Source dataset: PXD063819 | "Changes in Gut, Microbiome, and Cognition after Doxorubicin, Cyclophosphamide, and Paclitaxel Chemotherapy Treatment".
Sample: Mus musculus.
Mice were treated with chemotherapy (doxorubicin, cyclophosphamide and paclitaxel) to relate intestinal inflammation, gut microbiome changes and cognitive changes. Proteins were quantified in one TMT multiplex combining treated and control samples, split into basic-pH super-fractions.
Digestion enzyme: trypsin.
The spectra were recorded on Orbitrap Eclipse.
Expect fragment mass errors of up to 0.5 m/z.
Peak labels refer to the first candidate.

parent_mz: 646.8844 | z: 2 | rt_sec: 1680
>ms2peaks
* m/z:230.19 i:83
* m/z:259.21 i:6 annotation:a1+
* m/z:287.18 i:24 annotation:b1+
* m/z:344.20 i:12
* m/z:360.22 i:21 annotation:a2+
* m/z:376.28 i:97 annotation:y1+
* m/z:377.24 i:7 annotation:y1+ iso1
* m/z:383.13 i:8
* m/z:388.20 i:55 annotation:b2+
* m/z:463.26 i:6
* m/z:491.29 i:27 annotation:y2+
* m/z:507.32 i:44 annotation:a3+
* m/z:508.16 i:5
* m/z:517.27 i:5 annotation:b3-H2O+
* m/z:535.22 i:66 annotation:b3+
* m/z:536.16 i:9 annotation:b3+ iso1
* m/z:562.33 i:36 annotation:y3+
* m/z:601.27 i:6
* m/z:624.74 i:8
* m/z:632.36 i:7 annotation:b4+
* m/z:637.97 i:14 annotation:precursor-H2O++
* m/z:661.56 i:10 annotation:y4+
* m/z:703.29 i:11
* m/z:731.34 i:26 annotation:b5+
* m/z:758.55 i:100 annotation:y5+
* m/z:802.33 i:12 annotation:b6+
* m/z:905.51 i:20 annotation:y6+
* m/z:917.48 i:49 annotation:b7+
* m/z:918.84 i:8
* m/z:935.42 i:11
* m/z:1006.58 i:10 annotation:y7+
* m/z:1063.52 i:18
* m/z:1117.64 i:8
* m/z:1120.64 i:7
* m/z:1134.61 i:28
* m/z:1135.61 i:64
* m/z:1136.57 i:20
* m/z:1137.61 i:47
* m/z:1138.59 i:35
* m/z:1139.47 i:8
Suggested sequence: [TMT6plex]-GTFPVADK[TMT6plex]
ID confidence: 0.99
Next best: n/a
Calculated monoisotopic mass: 1291.7542 Da
Precursor error: +0.1 ppm
Backbone bonds with an ion: 7 of 7
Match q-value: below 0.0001
Precursor neutral mass: 1291.754 Da